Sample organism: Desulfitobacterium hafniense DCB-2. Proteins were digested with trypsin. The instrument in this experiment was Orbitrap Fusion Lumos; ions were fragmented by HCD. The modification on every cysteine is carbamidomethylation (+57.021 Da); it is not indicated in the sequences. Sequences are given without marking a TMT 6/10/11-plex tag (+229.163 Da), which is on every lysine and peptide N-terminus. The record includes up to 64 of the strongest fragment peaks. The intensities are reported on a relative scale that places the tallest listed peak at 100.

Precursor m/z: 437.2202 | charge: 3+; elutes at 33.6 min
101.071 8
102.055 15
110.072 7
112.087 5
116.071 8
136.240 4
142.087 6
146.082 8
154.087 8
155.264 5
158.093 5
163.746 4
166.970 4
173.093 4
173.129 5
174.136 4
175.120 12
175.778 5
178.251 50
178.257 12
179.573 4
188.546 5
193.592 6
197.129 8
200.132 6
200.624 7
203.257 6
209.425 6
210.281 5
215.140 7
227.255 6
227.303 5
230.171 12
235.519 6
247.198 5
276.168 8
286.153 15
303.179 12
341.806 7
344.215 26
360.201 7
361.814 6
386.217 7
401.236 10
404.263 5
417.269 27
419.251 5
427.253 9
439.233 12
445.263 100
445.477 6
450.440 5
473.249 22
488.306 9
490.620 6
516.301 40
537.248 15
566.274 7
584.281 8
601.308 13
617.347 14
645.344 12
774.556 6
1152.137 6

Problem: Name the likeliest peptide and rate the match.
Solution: NTAEQSM(+15.99)QR
ID confidence: 99%
Runners-up: none found

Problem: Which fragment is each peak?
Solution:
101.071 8 imm(Q)
102.055 15 imm(E)
110.072 7 ?
112.087 5 imm(R-NH3)
116.071 8 ?
136.240 4 ?
142.087 6 ?
146.082 8 ?
154.087 8 ?
155.264 5 ?
158.093 5 y1-NH3
163.746 4 ?
166.970 4 ?
173.093 4 int(TA)
173.129 5 ?
174.136 4 ?
175.120 12 y1
175.778 5 ?
178.251 50 ?
178.257 12 ?
179.573 4 ?
188.546 5 ?
193.592 6 ?
197.129 8 ?
200.132 6 ?
200.624 7 ?
203.257 6 ?
209.425 6 ?
210.281 5 ?
215.140 7 ?
227.255 6 ?
227.303 5 ?
230.171 12 cleaved tag
235.519 6 ?
247.198 5 ?
276.168 8 ?
286.153 15 y2-NH3
303.179 12 y2
341.806 7 ?
344.215 26 b1
360.201 7 ?
361.814 6 ?
386.217 7 y3-CH4SO
401.236 10 ?
404.263 5 ?
417.269 27 a2
419.251 5 ?
427.253 9 b2-H2O
439.233 12 ?
445.263 100 b2
445.477 6 ?
450.440 5 ?
473.249 22 y4-CH4SO
488.306 9 a3
490.620 6 ?
516.301 40 b3
537.248 15 y4
566.274 7 ?
584.281 8 ?
601.308 13 y5-CH4SO
617.347 14 a4
645.344 12 b4
774.556 6 ?
1152.137 6 ?

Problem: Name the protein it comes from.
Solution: Methyl-accepting chemotaxis sensory transducer with Cache sensor (Dhaf_1328, B8G266), residues 42 to 50.